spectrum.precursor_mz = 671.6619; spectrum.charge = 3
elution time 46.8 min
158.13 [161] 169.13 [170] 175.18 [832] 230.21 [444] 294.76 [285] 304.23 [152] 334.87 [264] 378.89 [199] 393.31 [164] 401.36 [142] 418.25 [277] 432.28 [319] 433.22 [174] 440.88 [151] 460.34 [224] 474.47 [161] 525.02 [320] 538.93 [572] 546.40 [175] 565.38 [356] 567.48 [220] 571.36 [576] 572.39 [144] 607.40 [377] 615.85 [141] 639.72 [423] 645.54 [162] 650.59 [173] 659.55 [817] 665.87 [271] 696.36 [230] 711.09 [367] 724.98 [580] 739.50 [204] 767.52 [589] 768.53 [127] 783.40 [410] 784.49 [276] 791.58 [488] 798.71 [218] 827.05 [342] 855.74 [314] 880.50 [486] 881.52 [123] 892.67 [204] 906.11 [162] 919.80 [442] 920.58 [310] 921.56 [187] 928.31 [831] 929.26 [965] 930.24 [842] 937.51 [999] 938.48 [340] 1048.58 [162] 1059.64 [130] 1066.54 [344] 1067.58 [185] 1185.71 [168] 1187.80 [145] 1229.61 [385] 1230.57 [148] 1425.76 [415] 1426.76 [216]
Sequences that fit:
* [TMT6plex]-SDRPVYEGPSMFGGER (confidence 0.99)
Chemical formula: C84[13C]4H134N23[15N]O28S
Calculated monoisotopic mass: 2011.9625 Da
Precursor mass error: +0.7 ppm
Bond coverage: 13 of 15
Species: Homo sapiens
Peak labels: y1-NH3 158.13, y1 175.18, b3++ 294.76, y2 304.23, y4 418.25, b2 432.28, y8++ 440.88, y9-H2O++ 460.34, b6++ 474.47, b7++ 538.93, y5 565.38, b8++ 567.48, b3-NH3 571.36, b3-NH3 13C 572.39, b10-H2O++ 650.59, b10++ 659.55, precursor-H2O+++ 665.87, y6 696.36, b11++ 724.98, b5-NH3 767.52, b5-NH3 13C 768.53, y7 783.40, y14++ 791.58, b12++ 798.71, b13++ 827.05, b14++ 855.74, y8 880.50, y8 13C 881.52, b15++ 919.80, y9 937.51, y9 13C 938.48, a7 or y10-H2O 1048.58, b7-NH3 1059.64, y10 1066.54, y10 13C 1067.58, y11 1229.61, y11 13C 1230.57, y13 1425.76, y13 13C 1426.76

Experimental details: Species of origin: Homo sapiens. The peptides result from digestion with trypsin. Recorded with HCD fragmentation (instrument: Orbitrap Fusion). Fragments were measured at unit resolution, so match them within 0.5 m/z.